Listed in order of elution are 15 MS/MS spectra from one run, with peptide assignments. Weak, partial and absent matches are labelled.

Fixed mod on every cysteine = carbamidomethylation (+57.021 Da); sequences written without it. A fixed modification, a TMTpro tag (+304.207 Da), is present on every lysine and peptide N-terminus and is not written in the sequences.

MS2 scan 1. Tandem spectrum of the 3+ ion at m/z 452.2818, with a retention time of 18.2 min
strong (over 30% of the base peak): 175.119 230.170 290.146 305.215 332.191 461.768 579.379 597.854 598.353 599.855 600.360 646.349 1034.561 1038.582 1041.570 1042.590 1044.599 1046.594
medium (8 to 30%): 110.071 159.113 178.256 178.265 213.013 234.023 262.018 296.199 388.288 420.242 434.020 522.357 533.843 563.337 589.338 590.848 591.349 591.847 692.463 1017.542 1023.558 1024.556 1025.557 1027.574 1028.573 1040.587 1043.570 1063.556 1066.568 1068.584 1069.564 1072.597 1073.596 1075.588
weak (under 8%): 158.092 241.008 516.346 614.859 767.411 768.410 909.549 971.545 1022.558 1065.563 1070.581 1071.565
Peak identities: 522.357 -> y2 +AK; 579.379 -> y3 +G; 692.463 -> y4 +I; 332.191 -> b3++ +SRD; 646.349 -> b3-NH3; 305.215 -> tag ion
Shortlist:
  SRDIGAK [fairly confident, 85%]
Chemical formula: C46[13C]14H105N13[15N]4O17 | Calculated mass: 1353.8225 Da | Mass error: +0.8 ppm | Bonds covered: 3 of 6

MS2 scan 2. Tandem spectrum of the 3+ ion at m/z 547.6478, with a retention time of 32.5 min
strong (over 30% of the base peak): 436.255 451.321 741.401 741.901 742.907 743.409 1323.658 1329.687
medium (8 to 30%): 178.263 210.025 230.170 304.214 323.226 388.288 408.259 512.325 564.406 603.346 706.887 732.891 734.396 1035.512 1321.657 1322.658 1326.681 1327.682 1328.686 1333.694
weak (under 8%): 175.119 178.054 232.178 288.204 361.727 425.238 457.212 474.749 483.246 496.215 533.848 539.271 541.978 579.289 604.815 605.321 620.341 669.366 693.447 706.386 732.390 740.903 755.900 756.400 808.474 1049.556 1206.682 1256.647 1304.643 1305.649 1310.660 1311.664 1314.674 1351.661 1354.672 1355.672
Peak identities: 451.321 -> y1 +K; 564.406 -> y2 +L; 693.447 -> y3 +E; 808.474 -> y4 +D; 603.346 -> y8++; 436.255 -> b1 +M; 620.341 -> b3 +PS; 474.749 -> b6++ +GRD; 539.271 -> b7++ +E; 408.259 -> a1; 541.978 -> parent-NH3+++
Shortlist:
  MPSGRDELK [fairly confident, 90%]
Chemical formula: C58[13C]14H123N15[15N]4O21S | Calculated mass: 1639.9213 Da | Mass error: +0.2 ppm | Bonds covered: 6 of 8 | Protein: Collagen alpha-1(VI) chain (Col6a1, Q04857)

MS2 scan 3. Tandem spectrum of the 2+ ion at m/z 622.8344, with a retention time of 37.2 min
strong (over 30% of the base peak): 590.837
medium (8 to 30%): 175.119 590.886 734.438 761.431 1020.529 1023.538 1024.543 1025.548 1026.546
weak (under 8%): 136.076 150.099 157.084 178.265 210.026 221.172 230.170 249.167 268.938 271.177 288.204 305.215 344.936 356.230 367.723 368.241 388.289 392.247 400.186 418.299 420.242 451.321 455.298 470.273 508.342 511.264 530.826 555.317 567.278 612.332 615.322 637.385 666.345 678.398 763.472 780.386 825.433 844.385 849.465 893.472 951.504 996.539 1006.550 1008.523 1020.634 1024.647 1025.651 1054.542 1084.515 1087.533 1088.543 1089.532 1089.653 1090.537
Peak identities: 175.119 -> y1 +R; 288.204 -> y2 +L; 678.398 -> y5 +VQY; 825.433 -> y6 +M[Oxidation]; 420.242 -> b1 +D; 567.278 -> b2 +M[Oxidation]; 666.345 -> b3 +V; 271.177 -> y2-NH3; 761.431 -> y6-CH4SO; 893.472 -> b5-CH4SO; 1006.550 -> b6-CH4SO; 392.247 -> a1; 590.837 -> parent-CH4SO++; 136.076 -> imm(Y); 305.215 -> tag ion
Shortlist:
  DM[Oxidation]VQYLR [tentative, 45%]
  DM[Oxidation]YNIIR [doubtful, 15%]

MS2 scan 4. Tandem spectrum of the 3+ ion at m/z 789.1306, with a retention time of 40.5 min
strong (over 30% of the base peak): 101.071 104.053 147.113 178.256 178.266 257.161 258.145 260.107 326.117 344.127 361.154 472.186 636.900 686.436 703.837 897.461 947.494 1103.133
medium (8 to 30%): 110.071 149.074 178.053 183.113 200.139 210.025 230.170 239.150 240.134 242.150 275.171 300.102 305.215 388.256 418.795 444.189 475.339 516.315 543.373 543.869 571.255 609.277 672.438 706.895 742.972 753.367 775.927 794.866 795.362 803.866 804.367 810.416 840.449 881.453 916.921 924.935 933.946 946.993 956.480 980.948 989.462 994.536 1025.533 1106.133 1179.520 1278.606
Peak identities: 810.416 -> y4; 881.453 -> y5 +A; 994.536 -> y6 +I; 418.795 -> b2++ +KV; 475.339 -> b3++ +L; 543.869 -> b4++ +H; 636.900 -> b6++ +GE; 686.436 -> b7++ +V; 742.972 -> b8++ +I; 110.071 -> imm(H); 305.215 -> tag ion
Shortlist:
  KVLHGEVIAEKDD [fairly confident, 90%]
Chemical formula: C87[13C]21H180N20[15N]6O31 | Calculated mass: 2364.3834 Da | Mass error: -5.7 ppm | Bonds covered: 7 of 12 | Protein: Very-long-chain (3R)-3-hydroxyacyl-CoA dehydratase 1 (Hacd1, Q9QY80)

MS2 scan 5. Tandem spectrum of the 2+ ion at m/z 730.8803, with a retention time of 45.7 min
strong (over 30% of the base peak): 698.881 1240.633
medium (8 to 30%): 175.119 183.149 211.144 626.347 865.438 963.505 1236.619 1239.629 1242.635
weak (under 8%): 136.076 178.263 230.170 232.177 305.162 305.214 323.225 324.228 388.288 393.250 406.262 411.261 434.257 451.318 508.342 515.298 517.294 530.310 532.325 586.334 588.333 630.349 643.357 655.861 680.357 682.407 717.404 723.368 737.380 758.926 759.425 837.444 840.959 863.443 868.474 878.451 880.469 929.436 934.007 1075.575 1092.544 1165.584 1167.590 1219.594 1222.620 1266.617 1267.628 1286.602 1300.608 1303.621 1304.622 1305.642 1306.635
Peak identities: 175.119 -> y1 +R; 532.325 -> y4 +PIF; 717.404 -> y6 +GQ; 880.469 -> y7 +Y; 434.257 -> b1 +E; 929.436 -> b5; 305.162 -> y2-NH3; 515.298 -> y4-NH3; 643.357 -> y5-NH3; 863.443 -> y7-NH3; 963.505 -> y8-CH4SO; 517.294 -> b2-CH4SO; 680.357 -> b3-CH4SO; 737.380 -> b4-CH4SO; 865.438 -> b5-CH4SO; 1075.575 -> b7-CH4SO; 406.262 -> a1; 698.881 -> parent-CH4SO++; 136.076 -> imm(Y); 305.214 -> tag ion
Shortlist:
  EM[Oxidation]YGQPIFR [fairly confident, 90%]
Chemical formula: C60[13C]7H102N14[15N]2O18S | Calculated mass: 1459.7454 Da | Mass error: +0.4 ppm | Bonds covered: 5 of 8 | Protein: Sodium/calcium exchanger 1 (Slc8a1, P70414)

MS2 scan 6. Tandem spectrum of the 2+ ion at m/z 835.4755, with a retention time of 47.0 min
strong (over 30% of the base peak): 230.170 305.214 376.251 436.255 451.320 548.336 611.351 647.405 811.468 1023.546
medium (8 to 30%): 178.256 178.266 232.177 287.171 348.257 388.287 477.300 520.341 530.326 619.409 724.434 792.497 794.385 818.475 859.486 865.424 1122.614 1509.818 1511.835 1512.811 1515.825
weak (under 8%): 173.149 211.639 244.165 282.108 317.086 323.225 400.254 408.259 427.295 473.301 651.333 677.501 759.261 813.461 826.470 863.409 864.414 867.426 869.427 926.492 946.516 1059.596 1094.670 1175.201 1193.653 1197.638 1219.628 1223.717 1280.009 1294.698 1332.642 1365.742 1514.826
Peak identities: 451.320 -> y1 +K; 611.351 -> y2 +C; 724.434 -> y3 +L; 811.468 -> y4 +S; 926.492 -> y5 +D; 1023.546 -> y6 +P; 1122.614 -> y7 +V; 1193.653 -> y8 +A; 1294.698 -> y9 +T; 376.251 -> b1 +A; 477.300 -> b2 +T; 548.336 -> b3 +A; 647.405 -> b4 +V; 859.486 -> b6 +PD; 946.516 -> b7 +S; 1059.596 -> b8 +L; 1219.628 -> b9 +C; 530.326 -> b3-H2O; 348.257 -> a1; 520.341 -> a3; 619.409 -> a4; 826.470 -> parent-H2O++; 305.214 -> tag ion
Shortlist:
  ATAVPDSLCK [confident, 99%]
Chemical formula: C60[13C]14H126N14[15N]4O22S | Calculated mass: 1668.9366 Da | Mass error: -0.1 ppm | Bonds covered: 9 of 9 | Protein: Ankyrin-2 (Ank2, Q8C8R3)

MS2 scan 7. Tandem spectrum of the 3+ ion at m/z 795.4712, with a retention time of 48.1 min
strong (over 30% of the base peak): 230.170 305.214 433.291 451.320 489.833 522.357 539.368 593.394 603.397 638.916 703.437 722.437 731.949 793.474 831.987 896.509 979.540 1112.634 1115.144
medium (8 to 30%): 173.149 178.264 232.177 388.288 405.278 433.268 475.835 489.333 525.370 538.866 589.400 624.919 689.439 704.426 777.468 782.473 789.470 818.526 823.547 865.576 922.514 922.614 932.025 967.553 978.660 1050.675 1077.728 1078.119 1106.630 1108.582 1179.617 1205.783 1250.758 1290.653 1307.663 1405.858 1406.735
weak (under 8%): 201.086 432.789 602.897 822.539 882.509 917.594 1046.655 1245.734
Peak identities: 451.320 -> y1 +K; 522.357 -> y2 +A; 593.394 -> y3 +A; 722.437 -> y4 +E; 793.474 -> y5 +A; 922.514 -> y6 +E; 979.540 -> y7 +G; 1108.582 -> y8 +E; 1179.617 -> y9 +A; 1406.735 -> y11 +VQ; 865.576 -> b2 +QK; 433.291 -> b2++; 978.660 -> b3 +I; 489.833 -> b3++; 1077.728 -> b4 +V; 539.368 -> b4++; 1205.783 -> b5 +Q; 603.397 -> b5++; 638.916 -> b6++ +A; 1405.858 -> b7 +E; 703.437 -> b7++; 731.949 -> b8++ +G; 831.987 -> b10++ +EA; 896.509 -> b11++ +E; 932.025 -> b12++ +A; 967.553 -> b13++ +A; 704.426 -> y4-H2O; 1290.653 -> y10-NH3; 405.278 -> a1; 789.470 -> parent-H2O+++; 201.086 -> internal AE; 305.214 -> tag ion
Shortlist:
  QKIVQAEGEAEAAK [confident, 99%]
Chemical formula: C86[13C]21H181N21[15N]6O32 | Calculated mass: 2383.3893 Da | Mass error: +1.1 ppm | Bonds covered: 12 of 13 | Protein: Prohibitin-2 (Phb2, O35129)

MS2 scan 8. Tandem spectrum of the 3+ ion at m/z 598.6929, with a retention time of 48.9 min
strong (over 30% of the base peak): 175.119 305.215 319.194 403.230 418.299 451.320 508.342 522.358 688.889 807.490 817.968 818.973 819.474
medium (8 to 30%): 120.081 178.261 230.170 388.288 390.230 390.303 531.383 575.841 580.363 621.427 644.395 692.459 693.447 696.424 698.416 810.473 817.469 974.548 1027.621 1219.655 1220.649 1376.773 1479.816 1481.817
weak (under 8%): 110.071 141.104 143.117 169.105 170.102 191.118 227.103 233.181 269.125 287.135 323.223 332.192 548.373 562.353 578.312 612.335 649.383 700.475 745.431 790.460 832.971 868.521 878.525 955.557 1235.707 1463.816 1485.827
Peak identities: 175.119 -> y1 +R; 403.230 -> y3 +VE; 575.841 -> y7++; 1376.773 -> y9 +PE; 688.889 -> y9++; 418.299 -> b1 +L; 644.395 -> b3 +PE; 696.424 -> b7++; 810.473 -> b9++ +VE; 287.135 -> y2-NH3; 390.303 -> a1; 649.383 -> internal TKD; 974.548 -> internal PEVTKD; 305.215 -> tag ion
Shortlist:
  LPEVTKDVER [fairly confident, 90%]
Chemical formula: C67[13C]14H138N16[15N]4O24 | Calculated mass: 1793.0544 Da | Mass error: +1.4 ppm | Bonds covered: 4 of 9 | Protein: Serpin H1 (Serpinh1, P19324)

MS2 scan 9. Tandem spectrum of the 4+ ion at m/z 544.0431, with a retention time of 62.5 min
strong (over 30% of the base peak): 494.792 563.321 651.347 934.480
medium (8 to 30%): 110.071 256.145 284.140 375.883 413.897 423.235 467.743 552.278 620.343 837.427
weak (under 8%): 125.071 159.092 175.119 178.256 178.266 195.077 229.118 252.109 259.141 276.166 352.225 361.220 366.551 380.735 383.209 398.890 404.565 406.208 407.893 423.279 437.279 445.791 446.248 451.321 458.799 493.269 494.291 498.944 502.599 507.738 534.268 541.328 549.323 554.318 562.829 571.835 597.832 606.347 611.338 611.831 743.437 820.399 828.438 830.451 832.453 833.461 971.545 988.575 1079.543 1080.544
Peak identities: 175.119 -> y1 +R; 276.166 -> y2 +T; 423.235 -> y3 +F; 552.278 -> y4 +E; 651.347 -> y5 +V; 837.427 -> y6 +W; 934.480 -> y7 +P; 467.743 -> y7++; 352.225 -> b3++ +RLE; 380.735 -> b4++ +G; 437.279 -> b5++ +I; 988.575 -> b6 +D; 494.792 -> b6++; 563.321 -> b7++ +H; 375.883 -> b7+++; 620.343 -> b8++ +N; 413.897 -> b8+++; 446.248 -> b9+++ +P; 259.141 -> y2-NH3; 406.208 -> y3-NH3; 534.268 -> y4-H2O; 820.399 -> y6-NH3; 743.437 -> b4-NH3; 971.545 -> b6-NH3; 554.318 -> b7-H2O++; 611.338 -> b8-H2O++; 611.831 -> b8-NH3++; 229.118 -> internal ID; 252.109 -> internal HN; 256.145 -> internal PW-CO; 284.140 -> internal PW; 383.209 -> internal PWV; 110.071 -> imm(H); 159.092 -> imm(W)
Shortlist:
  RLEGIDHNPWVEFTR [confident, 99%]
Chemical formula: C92[13C]7H150N26[15N]2O27 | Calculated mass: 2172.1401 Da | Mass error: +1.5 ppm | Bonds covered: 12 of 14 | Protein: Kynurenine--oxoglutarate transaminase 1 (Kyat1, Q8BTY1)

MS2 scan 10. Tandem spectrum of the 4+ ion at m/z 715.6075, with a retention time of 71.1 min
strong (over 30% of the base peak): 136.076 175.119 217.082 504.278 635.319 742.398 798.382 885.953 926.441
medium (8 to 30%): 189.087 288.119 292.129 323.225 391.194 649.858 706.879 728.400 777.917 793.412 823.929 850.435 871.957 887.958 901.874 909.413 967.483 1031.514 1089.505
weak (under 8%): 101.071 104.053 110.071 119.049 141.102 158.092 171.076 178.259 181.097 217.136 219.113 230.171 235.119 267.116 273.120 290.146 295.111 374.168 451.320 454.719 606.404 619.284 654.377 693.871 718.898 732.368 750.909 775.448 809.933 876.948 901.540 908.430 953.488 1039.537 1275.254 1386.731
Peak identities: 175.119 -> y1 +R; 290.146 -> y2 +D; 391.194 -> y3 +T; 504.278 -> y4 +L; 635.319 -> y5 +M; 798.382 -> y6 +Y; 926.441 -> y7 +Q; 1089.505 -> y8 +Y; 793.412 -> b12++; 850.435 -> b13++ +N; 885.953 -> b14++ +A; 967.483 -> b15++ +Y; 1031.514 -> b16++ +Q; 158.092 -> y1-NH3; 273.120 -> y2-NH3; 374.168 -> y3-NH3; 908.430 -> y7-H2O; 909.413 -> y7-NH3; 454.719 -> y7-H2O++; 876.948 -> b14-H2O++; 189.087 -> internal TD-CO; 217.082 -> internal TD; 235.119 -> internal PH; 267.116 -> internal YM-CO; 292.129 -> internal YQ; 295.111 -> internal YM; 101.071 -> imm(Q); 104.053 -> imm(M); 110.071 -> imm(H); 136.076 -> imm(Y)
Shortlist:
  SEAPPHIFSISDNAYQYMLTDR [fairly confident, 90%]
Chemical formula: C121[13C]7H192N30[15N]2O40S | Calculated mass: 2858.3870 Da | Mass error: +4.9 ppm | Bonds covered: 10 of 21

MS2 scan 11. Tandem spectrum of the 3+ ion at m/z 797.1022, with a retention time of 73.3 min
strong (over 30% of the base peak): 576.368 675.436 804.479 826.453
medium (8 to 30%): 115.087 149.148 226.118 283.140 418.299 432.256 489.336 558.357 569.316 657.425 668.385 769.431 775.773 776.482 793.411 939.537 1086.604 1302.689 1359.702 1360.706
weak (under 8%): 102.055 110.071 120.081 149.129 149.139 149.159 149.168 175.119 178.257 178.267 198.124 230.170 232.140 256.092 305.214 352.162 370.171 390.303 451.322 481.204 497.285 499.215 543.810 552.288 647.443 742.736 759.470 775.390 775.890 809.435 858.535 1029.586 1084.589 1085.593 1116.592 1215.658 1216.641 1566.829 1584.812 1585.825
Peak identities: 175.119 -> y1 +R; 232.140 -> y2 +G; 432.256 -> y4 +SL; 569.316 -> y5 +H; 668.385 -> y6 +V; 769.431 -> y7 +T; 826.453 -> y8 +G; 939.537 -> y9 +L; 543.810 -> y10++ +F; 1215.658 -> y11 +E; 1359.702 -> y13 +GS; 1584.812 -> y15 +PQ; 418.299 -> b1 +L; 489.336 -> b2 +A; 576.368 -> b3 +S; 675.436 -> b4 +V; 804.479 -> b5 +E; 1029.586 -> b7 +PQ; 1086.604 -> b8 +G; 1302.689 -> b10 +SE; 552.288 -> y5-NH3; 558.357 -> b3-H2O; 657.425 -> b4-H2O; 390.303 -> a1; 647.443 -> a4; 776.482 -> a5; 198.124 -> internal PQ-CO; 226.118 -> internal PQ; 283.140 -> internal PQG; 370.171 -> internal PQGS; 499.215 -> internal PQGSE; 102.055 -> imm(E); 110.071 -> imm(H); 120.081 -> imm(F); 305.214 -> tag ion; 1360.706 -> y13 13C; 1585.825 -> y15 13C
Shortlist:
  LASVEPQGSEFLGTVHSLGR selected as M+1 [fairly confident, 90%]
Chemical formula: C99[13C]7H171N27[15N]2O33 | Calculated mass: 2387.2770 Da | Bonds covered: 17 of 19

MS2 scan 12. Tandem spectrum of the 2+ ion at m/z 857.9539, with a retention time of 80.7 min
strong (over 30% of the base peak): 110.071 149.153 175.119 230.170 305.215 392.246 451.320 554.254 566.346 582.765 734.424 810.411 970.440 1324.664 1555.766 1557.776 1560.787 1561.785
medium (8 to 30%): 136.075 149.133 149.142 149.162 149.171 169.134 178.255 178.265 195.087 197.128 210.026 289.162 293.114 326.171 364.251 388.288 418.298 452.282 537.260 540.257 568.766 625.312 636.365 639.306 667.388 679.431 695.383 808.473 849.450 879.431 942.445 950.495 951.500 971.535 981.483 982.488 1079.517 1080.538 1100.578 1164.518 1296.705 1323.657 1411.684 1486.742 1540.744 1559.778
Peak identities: 175.119 -> y1 +R; 734.424 -> y6; 849.450 -> y7 +D; 950.495 -> y8 +T; 1323.657 -> y11 +PFE; 392.246 -> b1 +S; 636.365 -> b3 +PF; 981.483 -> b6 +ETD; 364.251 -> a1; 305.215 -> tag ion
Shortlist:
  SPFETDMLTLTR [fairly confident, 90%]
Chemical formula: C69[13C]7H124N16[15N]2O24S | Calculated mass: 1713.8932 Da | Mass error: +0.0 ppm | Bonds covered: 6 of 11 | Protein: Fructose-1,6-bisphosphatase isozyme 2 (Fbp2, P70695)

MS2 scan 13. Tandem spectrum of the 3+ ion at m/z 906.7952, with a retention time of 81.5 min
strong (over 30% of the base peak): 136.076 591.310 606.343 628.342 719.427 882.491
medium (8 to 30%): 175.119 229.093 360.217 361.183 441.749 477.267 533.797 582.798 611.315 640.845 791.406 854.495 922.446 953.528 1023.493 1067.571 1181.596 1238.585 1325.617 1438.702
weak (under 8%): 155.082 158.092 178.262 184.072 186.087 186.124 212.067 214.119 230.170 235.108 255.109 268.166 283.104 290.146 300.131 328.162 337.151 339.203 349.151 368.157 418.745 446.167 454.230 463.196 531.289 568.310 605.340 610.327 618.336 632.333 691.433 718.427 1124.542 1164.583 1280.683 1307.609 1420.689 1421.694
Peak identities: 175.119 -> y1 +R; 186.124 -> y3++ +VP; 1280.683 -> y11; 640.845 -> y11++; 606.343 -> b3 +EAT; 1181.596 -> b8; 591.310 -> b8++; 1438.702 -> b10 +QE; 158.092 -> y1-NH3; 632.333 -> y11-NH3++; 1420.689 -> b10-H2O; 1421.694 -> b10-NH3; 136.076 -> imm(Y)
Shortlist:
  EATHMLGHQEYSSSPLFQVPR [leaning, 80%]

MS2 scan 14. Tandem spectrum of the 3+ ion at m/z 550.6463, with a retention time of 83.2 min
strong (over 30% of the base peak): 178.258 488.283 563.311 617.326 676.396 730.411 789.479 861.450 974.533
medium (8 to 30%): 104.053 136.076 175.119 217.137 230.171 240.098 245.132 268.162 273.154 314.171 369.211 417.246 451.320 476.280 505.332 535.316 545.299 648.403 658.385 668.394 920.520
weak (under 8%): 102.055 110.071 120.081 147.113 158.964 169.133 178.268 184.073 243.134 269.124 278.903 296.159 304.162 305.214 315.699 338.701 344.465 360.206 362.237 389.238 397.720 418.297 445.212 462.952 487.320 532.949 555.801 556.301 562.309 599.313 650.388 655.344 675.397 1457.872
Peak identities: 175.119 -> y1 +R; 304.162 -> y2 +E; 417.246 -> y3 +L; 488.283 -> y4 +A; 617.326 -> y5 +E; 730.411 -> y6 +L; 861.450 -> y7 +M; 974.533 -> y8 +I; 362.237 -> b1 +G; 476.280 -> b2 +N; 563.311 -> b3 +S; 676.396 -> b4 +I; 789.479 -> b5 +I; 920.520 -> b6 +M; 599.313 -> y5-H2O; 545.299 -> b3-H2O; 658.385 -> b4-H2O; 535.316 -> a3; 648.403 -> a4; 217.137 -> internal IM-CO; 243.134 -> internal LE; 245.132 -> internal IM; 296.159 -> internal LEA-H2O; 314.171 -> internal LEA; 445.212 -> internal MLEA; 102.055 -> imm(E); 104.053 -> imm(M); 305.214 -> tag ion
Shortlist:
  GNSIIMLEALER [confident, 99%]
Chemical formula: C65[13C]7H125N17[15N]2O22S | Calculated mass: 1648.9143 Da | Mass error: +1.7 ppm | Bonds covered: 11 of 11 | Protein: Small nuclear ribonucleoprotein G (Snrpg, P62309)

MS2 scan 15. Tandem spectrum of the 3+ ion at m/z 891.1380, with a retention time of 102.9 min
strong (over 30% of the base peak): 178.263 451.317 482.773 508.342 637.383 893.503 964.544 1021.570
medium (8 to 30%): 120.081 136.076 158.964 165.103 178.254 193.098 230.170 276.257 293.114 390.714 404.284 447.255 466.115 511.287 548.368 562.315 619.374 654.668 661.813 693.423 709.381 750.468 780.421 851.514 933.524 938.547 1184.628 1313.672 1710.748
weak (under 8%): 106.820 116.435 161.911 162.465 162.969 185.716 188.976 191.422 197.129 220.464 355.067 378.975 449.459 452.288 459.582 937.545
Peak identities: 451.317 -> y1 +K; 508.342 -> y2 +G; 637.383 -> y3 +E; 750.468 -> y4 +L; 851.514 -> y5 +T; 938.547 -> y6 +S; 562.315 -> b2 +QE; 709.381 -> b3 +F; 780.421 -> b4 +A; 893.503 -> b5 +L; 964.544 -> b6 +A; 1021.570 -> b7 +G; 1184.628 -> b8 +Y; 1313.672 -> b9 +E; 619.374 -> y3-H2O; 293.114 -> internal YE; 120.081 -> imm(F); 136.076 -> imm(Y)
Shortlist:
  QEFALAGYEFCISTLEGK [confident, 99%]
Chemical formula: C109[13C]14H189N23[15N]4O36S | Calculated mass: 2670.3860 Da | Mass error: +2.3 ppm | Bonds covered: 14 of 17 | Protein: Tetratricopeptide repeat protein 19, mitochondrial (Ttc19, Q8CC21)

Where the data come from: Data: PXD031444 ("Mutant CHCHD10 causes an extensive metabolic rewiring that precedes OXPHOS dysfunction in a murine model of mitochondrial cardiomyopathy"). Species sampled: Mus musculus. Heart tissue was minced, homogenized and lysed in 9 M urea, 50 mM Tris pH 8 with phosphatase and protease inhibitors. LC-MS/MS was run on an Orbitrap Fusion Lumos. Sample conditions: material: heart. The peptides come from proteins digested with trypsin. Acquisition details: instrument Orbitrap Fusion Lumos, fragmentation HCD.